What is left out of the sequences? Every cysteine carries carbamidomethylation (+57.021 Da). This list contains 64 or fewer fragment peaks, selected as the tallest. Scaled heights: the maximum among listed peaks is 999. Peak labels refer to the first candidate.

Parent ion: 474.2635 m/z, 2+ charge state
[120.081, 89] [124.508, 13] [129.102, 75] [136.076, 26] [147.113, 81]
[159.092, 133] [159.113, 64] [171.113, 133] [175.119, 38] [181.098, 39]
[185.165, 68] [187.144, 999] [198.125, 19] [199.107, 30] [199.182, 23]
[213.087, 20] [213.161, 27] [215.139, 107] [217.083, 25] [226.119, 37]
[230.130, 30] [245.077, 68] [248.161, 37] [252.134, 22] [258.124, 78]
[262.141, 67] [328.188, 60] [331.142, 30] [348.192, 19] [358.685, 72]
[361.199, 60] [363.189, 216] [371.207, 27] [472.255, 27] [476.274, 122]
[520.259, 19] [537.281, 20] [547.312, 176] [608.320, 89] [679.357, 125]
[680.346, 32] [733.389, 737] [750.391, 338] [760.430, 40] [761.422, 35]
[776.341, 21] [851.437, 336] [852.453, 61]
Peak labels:
147.11 y1+ +K
262.14 y2+ +D
363.19 y3+ +T
476.27 y4+ +I
547.31 y5+ +A
733.39 y6+ +W
215.14 b2+ +TI
472.26 b4+ +WA
129.10 y1-H2O+
230.13 y4-NH3++
358.69 y6-NH3++
187.14 a2+
217.08 int. TD
258.12 int. WA
371.21 int. IWA
159.09 W immonium
Suggested sequence: TIWAITDK (secure)
Chemical formula: C44H70N10O13 | Calculated mass: 946.5124 Da | Precursor error: +0.1 ppm | Bond coverage: 6 of 7 | Order not shown by the fragments: T1-I2

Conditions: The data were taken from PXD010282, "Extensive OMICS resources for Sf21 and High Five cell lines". The study's record names Spodoptera frugiperda and Trichoplusia ni. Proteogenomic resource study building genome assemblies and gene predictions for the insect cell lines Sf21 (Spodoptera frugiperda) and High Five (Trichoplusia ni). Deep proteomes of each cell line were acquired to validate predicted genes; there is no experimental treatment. Experimental condition: strain: High Five; material: cells; extract: tryptic peptides, high pH reversed-phase prefractionated; method: MaxQuant Andromeda peak list, HCD FTMS. Proteins were proteolysed with trypsin. Fragments with a clear isotope pattern were recalculated as singly charged ions.